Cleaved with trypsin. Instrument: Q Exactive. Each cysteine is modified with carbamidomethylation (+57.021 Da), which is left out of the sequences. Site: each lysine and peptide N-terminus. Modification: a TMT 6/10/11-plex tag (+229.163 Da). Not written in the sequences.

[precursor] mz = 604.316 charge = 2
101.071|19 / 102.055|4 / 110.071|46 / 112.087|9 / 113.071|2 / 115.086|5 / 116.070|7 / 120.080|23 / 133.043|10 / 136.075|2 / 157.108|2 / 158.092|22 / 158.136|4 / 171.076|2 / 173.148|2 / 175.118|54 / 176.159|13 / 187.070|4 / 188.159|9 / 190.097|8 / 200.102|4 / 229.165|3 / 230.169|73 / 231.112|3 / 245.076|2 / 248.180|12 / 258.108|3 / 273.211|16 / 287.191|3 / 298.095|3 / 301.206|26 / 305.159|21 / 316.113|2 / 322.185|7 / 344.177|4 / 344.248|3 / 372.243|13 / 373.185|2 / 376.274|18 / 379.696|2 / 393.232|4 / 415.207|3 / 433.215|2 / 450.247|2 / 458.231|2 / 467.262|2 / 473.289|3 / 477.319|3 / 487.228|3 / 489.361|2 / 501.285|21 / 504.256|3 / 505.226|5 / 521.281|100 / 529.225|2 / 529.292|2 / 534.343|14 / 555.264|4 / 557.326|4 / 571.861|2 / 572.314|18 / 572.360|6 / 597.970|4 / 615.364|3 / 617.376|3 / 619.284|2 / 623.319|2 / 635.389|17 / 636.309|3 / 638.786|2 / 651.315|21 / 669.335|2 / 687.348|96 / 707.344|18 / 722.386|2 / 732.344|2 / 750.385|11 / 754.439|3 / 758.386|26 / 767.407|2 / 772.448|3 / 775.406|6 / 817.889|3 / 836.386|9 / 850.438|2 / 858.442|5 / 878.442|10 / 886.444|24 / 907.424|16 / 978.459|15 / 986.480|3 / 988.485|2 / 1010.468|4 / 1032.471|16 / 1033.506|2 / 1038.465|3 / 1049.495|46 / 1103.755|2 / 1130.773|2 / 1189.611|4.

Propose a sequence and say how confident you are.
{"AAEADAQFR": "confident"}

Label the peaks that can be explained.
Imm-Q = 101.071, Imm-E = 102.055, Imm-R-NH3 = 112.087, Imm-F = 120.080, y1-H2O = 157.108, y1-NH3 = 158.092, y1 = 175.118, int. AD = 187.070, int. AQ = 200.102, intact tag = 230.169, int. ADA = 258.108, a1 = 273.211, b1 = 301.206, y2-NH3 = 305.159, int. EAD = 316.113, y2 = 322.185, a2 = 344.248, b2 = 372.243, y3-NH3 = 433.215, y3 = 450.247, a3 = 473.289, b3 = 501.285, y4-NH3 = 504.256, y4 = 521.281, y5-NH3 = 619.284, y5 = 636.309, b5-H2O = 669.335, b5 = 687.348, y6 = 707.344, b6 = 758.386, y7 = 836.386, a7 = 858.442, b7 = 886.444, y8 = 907.424, b8 = 1033.506

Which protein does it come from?
Uncharacterized protein (NEMVEDRAFT_v1g216231, A7SRB9), residues 186 to 194 (shared; other genes: 1).